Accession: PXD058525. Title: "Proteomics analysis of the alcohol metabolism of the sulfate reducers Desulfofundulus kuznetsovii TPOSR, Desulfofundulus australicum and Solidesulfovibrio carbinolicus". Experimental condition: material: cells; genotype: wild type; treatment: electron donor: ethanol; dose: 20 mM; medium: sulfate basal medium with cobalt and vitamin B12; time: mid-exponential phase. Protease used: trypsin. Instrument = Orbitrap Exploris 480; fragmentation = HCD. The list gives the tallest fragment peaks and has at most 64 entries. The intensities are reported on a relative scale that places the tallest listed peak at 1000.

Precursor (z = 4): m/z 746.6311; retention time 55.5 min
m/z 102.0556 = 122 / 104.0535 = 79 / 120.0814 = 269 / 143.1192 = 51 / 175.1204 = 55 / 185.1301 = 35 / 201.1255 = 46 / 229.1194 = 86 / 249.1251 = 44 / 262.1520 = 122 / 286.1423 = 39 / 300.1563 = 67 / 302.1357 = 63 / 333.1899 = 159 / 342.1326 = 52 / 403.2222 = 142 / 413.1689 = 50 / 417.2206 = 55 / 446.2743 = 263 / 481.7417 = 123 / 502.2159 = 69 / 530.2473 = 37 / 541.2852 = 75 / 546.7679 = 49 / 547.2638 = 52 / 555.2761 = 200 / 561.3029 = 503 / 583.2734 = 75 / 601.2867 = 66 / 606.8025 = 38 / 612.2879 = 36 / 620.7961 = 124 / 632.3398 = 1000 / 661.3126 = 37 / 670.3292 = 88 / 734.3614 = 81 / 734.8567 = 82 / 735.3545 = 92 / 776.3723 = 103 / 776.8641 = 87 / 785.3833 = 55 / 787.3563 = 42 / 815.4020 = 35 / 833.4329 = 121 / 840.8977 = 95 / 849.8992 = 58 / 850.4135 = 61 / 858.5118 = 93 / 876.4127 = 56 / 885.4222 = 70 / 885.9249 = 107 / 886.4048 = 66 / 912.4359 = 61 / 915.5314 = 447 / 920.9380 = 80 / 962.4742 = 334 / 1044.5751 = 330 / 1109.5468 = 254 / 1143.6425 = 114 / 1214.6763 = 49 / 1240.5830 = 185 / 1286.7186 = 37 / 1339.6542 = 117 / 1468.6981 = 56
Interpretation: FTTRNNVEFMVETEAAVEGLLADLASR
Estimated confidence: 0.99
Share of listed intensity explained: 86% | Cleavages seen: 21 of 26 | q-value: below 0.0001 | Residues the ladder does not order: F1-T2, T3-N6
Matched peaks:
mz,ion
102.0556,Imm-E
104.0535,Imm-M
120.0814,Imm-F
175.1204,y1
185.1301,internal-LA
201.1255,internal-VE-CO
229.1194,internal-VE
249.1251,b2
262.1520,y2
286.1423,internal-VEG
300.1563,internal-AVE
302.1357,internal-TEA
333.1899,y3
417.2206,b7++
446.2743,y4
481.7417,b8++
546.7679,b9-NH3++
555.2761,b9++
561.3029,y5
612.2879,b10-NH3++
620.7961,b10++
632.3398,y6
670.3292,b11++
734.3614,b6
734.8567,b12++
735.3545,b12++ 13C
776.3723,b13-H2O++
776.8641,b13-NH3++
785.3833,b13++
833.4329,b7
840.8977,b14-H2O++
849.8992,b14++
858.5118,y8
876.4127,b15-H2O++
885.4222,b15++
885.9249,b15++ 13C
915.5314,y9
920.9380,b16++
962.4742,b8
1044.5751,y10
1109.5468,b9
1143.6425,y11
1214.6763,y12
1240.5830,b10
1339.6542,b11
1468.6981,b12